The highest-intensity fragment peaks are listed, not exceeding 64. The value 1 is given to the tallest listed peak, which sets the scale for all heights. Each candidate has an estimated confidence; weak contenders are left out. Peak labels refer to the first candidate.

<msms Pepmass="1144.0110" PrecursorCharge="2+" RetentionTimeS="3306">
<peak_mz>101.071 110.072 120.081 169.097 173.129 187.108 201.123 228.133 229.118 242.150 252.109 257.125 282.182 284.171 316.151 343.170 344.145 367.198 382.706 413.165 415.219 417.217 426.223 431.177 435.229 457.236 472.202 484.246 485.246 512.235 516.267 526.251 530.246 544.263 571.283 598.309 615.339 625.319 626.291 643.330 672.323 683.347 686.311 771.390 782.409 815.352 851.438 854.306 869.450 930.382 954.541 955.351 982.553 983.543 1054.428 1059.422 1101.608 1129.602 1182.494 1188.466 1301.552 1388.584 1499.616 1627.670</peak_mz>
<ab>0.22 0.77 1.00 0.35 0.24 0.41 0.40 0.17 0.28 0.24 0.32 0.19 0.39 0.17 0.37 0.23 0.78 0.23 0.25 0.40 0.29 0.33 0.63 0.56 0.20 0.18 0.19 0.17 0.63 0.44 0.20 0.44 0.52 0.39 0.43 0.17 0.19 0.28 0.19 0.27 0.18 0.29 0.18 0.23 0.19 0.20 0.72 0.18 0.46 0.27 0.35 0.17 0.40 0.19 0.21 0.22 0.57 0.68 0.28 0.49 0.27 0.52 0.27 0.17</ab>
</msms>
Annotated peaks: [(571.28, "y(5)"), (686.31, "y(6) +D"), (815.35, "y(7) +E"), (930.38, "y(8) +D"), (1059.42, "y(9) +E"), (1188.47, "y(10) +E"), (1301.55, "y(11) +I"), (1388.58, "y(12) +S"), (187.11, "b(2) +VS"), (415.22, "b(4) +LD"), (530.25, "b(5) +D"), (643.33, "b(6) +L"), (771.39, "b(7) +Q"), (1499.62, "y(13)-NH3"), (1627.67, "y(14)-NH3"), (169.10, "b(2)-H2O"), (282.18, "b(3)-H2O"), (512.24, "b(5)-H2O"), (625.32, "b(6)-H2O"), (615.34, "a(6)"), (316.15, "int SLD"), (344.15, "int LDD"), (431.18, "int SLDD"), (472.20, "int DDLQ"), (101.07, "Imm-Q"), (110.07, "Imm-H")]
Leading candidate: VSLDDLQQSIEEDEDHVQST, 0.99
Mods: none; Calculated monoisotopic mass: 2286.0135 Da; Precursor error: -2.7 ppm; Bond coverage: 13 of 19; From protein: Elongation factor 1-beta (EFB1, P32471); Protein positions: 179-198; Peptide ends: one end was not made by the enzyme

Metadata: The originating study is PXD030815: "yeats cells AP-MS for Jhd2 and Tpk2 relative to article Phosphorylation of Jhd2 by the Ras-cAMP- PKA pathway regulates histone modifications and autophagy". Organism(s): Saccharomyces cerevisiae. Sample conditions: material: affinity-purified protein complexes from cell lysate; medium: YPD rich medium; time: grown to OD600 1.0; extract: anti-FLAG or IgG bead affinity purification, on-bead trypsin digest. Protein cleavage by trypsin. Mass spectrometer Q Exactive HF, fragmentation HCD.